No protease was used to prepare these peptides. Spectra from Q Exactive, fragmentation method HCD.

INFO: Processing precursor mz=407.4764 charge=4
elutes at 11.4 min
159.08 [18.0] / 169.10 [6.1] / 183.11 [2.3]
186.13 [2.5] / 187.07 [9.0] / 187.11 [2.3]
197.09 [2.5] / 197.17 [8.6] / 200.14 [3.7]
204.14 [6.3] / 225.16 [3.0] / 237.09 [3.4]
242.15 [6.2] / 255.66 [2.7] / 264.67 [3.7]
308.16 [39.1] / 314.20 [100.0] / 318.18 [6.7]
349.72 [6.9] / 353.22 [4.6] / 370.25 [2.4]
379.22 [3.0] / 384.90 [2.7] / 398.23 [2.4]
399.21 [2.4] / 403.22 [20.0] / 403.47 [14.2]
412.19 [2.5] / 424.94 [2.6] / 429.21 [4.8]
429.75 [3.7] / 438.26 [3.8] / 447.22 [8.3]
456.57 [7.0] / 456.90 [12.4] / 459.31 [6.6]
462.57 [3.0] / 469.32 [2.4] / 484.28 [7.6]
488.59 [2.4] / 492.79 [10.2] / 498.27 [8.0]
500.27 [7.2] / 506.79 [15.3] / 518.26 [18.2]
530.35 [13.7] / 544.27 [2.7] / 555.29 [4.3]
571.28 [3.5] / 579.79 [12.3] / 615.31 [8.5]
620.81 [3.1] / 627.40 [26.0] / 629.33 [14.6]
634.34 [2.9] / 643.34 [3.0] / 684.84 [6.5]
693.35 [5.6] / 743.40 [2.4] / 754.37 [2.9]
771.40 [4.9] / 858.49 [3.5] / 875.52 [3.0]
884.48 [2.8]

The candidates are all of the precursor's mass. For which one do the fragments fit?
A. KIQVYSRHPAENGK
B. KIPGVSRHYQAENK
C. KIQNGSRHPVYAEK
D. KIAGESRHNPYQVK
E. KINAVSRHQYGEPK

(A)
A count of matched b and y ions gives 16 for A, 5 for B, 6 for C, 5 for D and 4 for E.

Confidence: high
Fragment annotation: 169.10 is internal PA | 186.13 is y_2-H2O | 187.11 is y_2-NH3 | 204.14 is y_2 | 225.16 is b_2-NH3 | 242.15 is internal IQ | 308.16 is y_6²⁺ | 318.18 is y_3 | 353.22 is b_3-NH3 | 370.25 is b_3 | 403.22 is p-NH3⁴⁺ | 403.47 is p-NH3⁴⁺ iso1 | 412.19 is internal PAEN | 429.21 is y_4-H2O | 429.75 is b_7-NH3²⁺ | 438.26 is b_7²⁺ | 447.22 is y_4 | 462.57 is y_12³⁺ | 469.32 is b_4 | 498.27 is b_8-NH3²⁺ | 500.27 is y_13³⁺ | 506.79 is b_8²⁺ | 518.26 is y_5 | 544.27 is internal YSRH | 571.28 is y_10-NH3²⁺ | 579.79 is y_10²⁺ | 615.31 is y_6 | 620.81 is y_11-NH3²⁺ | 629.33 is y_11²⁺ | 684.84 is y_12-NH3²⁺ | 693.35 is y_12²⁺ | 858.49 is b_7-NH3 | 875.52 is b_7